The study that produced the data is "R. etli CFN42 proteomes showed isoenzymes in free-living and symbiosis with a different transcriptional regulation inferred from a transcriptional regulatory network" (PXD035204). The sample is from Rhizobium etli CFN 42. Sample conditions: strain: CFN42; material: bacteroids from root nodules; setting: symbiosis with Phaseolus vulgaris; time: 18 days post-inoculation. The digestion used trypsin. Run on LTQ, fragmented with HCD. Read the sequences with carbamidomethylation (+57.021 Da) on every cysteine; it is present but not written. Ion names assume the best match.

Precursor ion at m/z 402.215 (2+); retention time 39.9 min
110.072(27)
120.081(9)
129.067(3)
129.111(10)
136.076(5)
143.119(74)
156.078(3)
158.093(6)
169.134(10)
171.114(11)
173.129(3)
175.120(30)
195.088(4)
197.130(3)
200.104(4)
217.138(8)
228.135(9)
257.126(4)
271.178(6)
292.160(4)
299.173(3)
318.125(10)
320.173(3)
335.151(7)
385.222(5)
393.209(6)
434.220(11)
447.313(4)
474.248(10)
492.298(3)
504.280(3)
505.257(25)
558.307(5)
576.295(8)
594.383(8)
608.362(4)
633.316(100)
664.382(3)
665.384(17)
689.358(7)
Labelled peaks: y1 = 175.120, y2 = 335.151, y3 = 434.220, y4 = 505.257, y5 = 576.295, y6 = 633.316, b2 = 171.114, b3 = 228.135, b4 = 299.173, y1-17 = 158.093, y2-17 = 318.125, a2 = 143.119, a4 = 271.178, p-18^2 = 393.209, internal GA = 129.067, internal GAA = 200.104
Putative peptide: GIGAAVCR
How sure: secure, 99%
Mods: only the fixed ones
Chemical formula: C32H58N12O10S
Theoretical neutral mass: 802.4120 Da
Intensity explained: 66%
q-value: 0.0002
Protein match: Oxidoreductase protein (RHE_CH03884, Q2K3F6)
Location: 15-22
Species: Rhizobium etli
Order taken from the database: G1-I2